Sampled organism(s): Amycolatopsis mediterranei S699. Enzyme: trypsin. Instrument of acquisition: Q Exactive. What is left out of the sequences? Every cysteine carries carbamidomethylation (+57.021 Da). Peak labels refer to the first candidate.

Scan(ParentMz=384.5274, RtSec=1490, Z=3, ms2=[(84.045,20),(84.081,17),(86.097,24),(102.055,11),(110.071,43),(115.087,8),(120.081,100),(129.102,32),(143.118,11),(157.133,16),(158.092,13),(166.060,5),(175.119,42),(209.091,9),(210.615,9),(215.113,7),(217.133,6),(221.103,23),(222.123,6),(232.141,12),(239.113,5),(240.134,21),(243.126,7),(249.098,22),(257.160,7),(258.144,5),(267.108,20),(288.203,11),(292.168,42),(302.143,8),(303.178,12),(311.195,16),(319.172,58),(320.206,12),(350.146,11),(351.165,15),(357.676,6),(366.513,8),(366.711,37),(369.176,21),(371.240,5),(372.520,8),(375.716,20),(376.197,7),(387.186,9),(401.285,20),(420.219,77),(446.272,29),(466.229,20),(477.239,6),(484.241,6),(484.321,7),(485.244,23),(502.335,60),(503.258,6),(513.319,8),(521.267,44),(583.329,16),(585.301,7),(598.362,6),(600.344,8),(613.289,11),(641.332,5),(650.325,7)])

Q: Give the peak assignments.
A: 120.081: imm F; 420.219: y4; 319.172: y3; 521.267: y5; 175.119: y1; 369.176: b3-H2O; 240.134: b2-H2O; 84.045: imm E-H2O; 466.229: b4-H2O; 84.081: imm K-NH3; 158.092: y1-NH3; 232.141: y2; 102.055: a1; 387.186: b3; 210.615: y4++; 302.143: y3-NH3; 215.113: y2-NH3; 650.325: y6-H2O; 503.258: y5-H2O; 357.676: b6-H2O++; 484.241: b4; 258.144: b2

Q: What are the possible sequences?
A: EKEPFTTSGR
Certainty: very high, 99%